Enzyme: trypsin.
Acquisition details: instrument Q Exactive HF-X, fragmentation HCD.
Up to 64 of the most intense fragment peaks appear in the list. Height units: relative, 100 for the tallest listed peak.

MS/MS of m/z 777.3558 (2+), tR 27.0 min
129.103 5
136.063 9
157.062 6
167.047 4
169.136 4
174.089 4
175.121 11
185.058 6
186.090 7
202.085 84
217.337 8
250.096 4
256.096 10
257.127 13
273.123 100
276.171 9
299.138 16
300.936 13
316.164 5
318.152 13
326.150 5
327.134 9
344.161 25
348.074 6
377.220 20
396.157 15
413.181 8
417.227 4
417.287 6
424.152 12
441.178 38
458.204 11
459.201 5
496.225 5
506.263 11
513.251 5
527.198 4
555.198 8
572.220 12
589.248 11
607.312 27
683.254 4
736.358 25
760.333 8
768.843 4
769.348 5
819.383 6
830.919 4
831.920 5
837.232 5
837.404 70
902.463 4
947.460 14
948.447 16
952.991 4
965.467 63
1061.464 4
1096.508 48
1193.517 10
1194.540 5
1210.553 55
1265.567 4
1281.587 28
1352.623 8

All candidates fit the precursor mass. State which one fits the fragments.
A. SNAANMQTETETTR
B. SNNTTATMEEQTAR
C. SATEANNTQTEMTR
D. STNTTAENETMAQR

Answer: A

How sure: very high
Assignments: 174.089 is a2+, 175.121 is y1+, 185.058 is b2-NH3+, 186.090 is int NA, 202.085 is b2+, 256.096 is b3-NH3+, 257.127 is int NAA, 273.123 is b3+, 276.171 is y2+, 316.164 is a4+, 326.150 is b4-H2O+, 327.134 is b4-NH3+, 344.161 is b4+, 377.220 is y3+, 441.178 is b5-NH3+, 458.204 is b5+, 506.263 is y4+, 572.220 is b6-NH3+, 589.248 is b6+, 607.312 is y5+, 736.358 is y6+, 768.843 is prec-NH3++, 769.348 is prec-NH3++ isotope, 837.404 is y7+, 947.460 is y8-H2O+, 948.447 is y8-NH3+, 965.467 is y8+, 1096.508 is y9+, 1193.517 is y10-NH3+, 1210.553 is y10+, 1281.587 is y11+, 1352.623 is y12+